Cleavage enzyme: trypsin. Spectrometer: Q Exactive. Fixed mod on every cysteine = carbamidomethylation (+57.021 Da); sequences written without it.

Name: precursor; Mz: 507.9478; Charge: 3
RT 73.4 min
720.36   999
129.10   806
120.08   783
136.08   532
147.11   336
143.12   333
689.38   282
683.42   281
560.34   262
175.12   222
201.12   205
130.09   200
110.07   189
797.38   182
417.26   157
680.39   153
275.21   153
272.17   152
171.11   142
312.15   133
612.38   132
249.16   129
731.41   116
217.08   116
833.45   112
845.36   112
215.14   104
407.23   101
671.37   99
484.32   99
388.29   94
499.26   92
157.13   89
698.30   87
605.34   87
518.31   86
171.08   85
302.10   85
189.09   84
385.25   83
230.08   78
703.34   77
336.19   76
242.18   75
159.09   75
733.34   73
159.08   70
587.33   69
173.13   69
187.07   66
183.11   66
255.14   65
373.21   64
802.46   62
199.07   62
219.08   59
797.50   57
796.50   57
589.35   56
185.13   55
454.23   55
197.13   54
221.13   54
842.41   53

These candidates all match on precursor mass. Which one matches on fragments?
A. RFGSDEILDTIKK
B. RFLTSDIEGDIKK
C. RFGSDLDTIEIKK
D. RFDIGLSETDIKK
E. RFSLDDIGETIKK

B. Matching the b and y ions to the spectrum gives 3 for A, 11 for B, 3 for C, 3 for D and 3 for E.

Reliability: 99%
Annotation:
ion	m/z
imm. F	120.08
y1-H2O	129.10
y1-NH3	130.09
y1	147.11
y2	275.21
int. EGD	302.10
y6-H2O^2	336.19
y3	388.29
b3	417.26
b4	518.31
y5	560.34
b5-H2O	587.33
b5	605.34
y6-H2O	671.37
y6	689.38
b6-NH3	703.34
b6	720.36
y7	802.46
b7	833.45